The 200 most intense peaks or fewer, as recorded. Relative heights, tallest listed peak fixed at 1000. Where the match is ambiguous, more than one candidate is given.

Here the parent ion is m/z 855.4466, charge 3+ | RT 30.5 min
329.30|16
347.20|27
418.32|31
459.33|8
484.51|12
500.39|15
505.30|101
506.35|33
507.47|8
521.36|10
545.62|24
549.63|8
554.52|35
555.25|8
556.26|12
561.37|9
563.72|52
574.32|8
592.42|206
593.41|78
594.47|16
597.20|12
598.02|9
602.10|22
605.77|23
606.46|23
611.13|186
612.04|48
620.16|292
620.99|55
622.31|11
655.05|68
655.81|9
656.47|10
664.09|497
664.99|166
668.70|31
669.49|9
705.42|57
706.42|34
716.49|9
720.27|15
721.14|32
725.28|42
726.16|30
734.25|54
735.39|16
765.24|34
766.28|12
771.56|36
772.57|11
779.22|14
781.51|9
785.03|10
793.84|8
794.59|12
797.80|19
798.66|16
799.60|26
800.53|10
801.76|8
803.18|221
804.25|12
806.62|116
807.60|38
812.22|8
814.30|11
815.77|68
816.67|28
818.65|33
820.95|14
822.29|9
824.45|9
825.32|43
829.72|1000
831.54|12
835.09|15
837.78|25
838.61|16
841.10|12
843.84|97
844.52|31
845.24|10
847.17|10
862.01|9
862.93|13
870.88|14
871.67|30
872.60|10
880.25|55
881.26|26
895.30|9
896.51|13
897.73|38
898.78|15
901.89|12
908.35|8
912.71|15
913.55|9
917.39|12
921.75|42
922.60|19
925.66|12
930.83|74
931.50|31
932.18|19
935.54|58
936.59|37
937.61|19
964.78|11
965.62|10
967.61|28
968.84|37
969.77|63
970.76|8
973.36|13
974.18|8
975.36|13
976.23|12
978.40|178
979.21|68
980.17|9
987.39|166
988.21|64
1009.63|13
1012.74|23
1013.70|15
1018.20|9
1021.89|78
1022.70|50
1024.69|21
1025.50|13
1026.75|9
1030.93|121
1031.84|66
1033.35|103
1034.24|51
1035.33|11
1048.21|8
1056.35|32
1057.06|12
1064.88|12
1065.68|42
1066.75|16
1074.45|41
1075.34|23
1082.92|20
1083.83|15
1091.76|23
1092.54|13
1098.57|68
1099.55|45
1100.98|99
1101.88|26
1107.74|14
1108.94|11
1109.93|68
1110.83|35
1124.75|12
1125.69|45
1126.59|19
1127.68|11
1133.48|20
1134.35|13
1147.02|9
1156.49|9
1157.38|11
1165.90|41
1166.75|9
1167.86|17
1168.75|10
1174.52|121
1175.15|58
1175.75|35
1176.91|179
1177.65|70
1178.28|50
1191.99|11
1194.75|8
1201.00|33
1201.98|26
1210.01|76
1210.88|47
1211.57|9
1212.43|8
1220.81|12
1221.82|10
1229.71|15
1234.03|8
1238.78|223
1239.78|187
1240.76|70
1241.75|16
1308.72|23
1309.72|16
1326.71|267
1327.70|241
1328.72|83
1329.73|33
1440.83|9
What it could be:
#1 VLSTVDRPVGTLPMYETLSSAEAK (99%)
Molecular formula: C112H186N28O38S | Theoretical neutral mass: 2563.3204 Da | Precursor mass error: -0.9 ppm | Backbone bonds with an ion: 15 of 23 | Taxon: Eubacterium limosum
Peak annotations: [(347.20, "y3"), (418.32, "y4"), (505.30, "y5"), (506.35, "y5 isotope"), (592.42, "y6"), (593.41, "y6 isotope"), (611.13, "b12-H2O^2"), (620.16, "b12^2"), (664.09, "y12^2"), (705.42, "y7"), (706.42, "y7 isotope"), (771.56, "b7"), (772.57, "b7 isotope"), (799.60, "y15^2"), (806.62, "y8 or b15-H2O^2"), (935.54, "y9"), (936.59, "y9 isotope"), (967.61, "b9"), (978.40, "b18-H2O^2 or b18-NH3^2"), (987.39, "b18^2"), (1024.69, "b10"), (1025.50, "b10 isotope"), (1030.93, "b19^2"), (1033.35, "y19^2"), (1098.57, "y10"), (1099.55, "y10 isotope"), (1100.98, "b21-H2O^2 or b21-NH3^2"), (1125.69, "b11"), (1126.59, "b11 isotope"), (1174.52, "b22^2"), (1176.91, "y22^2"), (1238.78, "b12"), (1239.78, "b12 isotope"), (1326.71, "y12"), (1327.70, "y12 isotope")]

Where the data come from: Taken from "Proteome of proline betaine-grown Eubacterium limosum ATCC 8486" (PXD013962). The sample originates from Eubacterium limosum. Sample details: strain: ATCC 8486; material: cells; medium: defined medium with 50 mM proline betaine; treatment: growth substrate proline betaine. Proteolysis was carried out with trypsin. The mass spectrometer was Orbitrap Fusion. Fragments were measured at unit resolution, so match them within 0.5 m/z.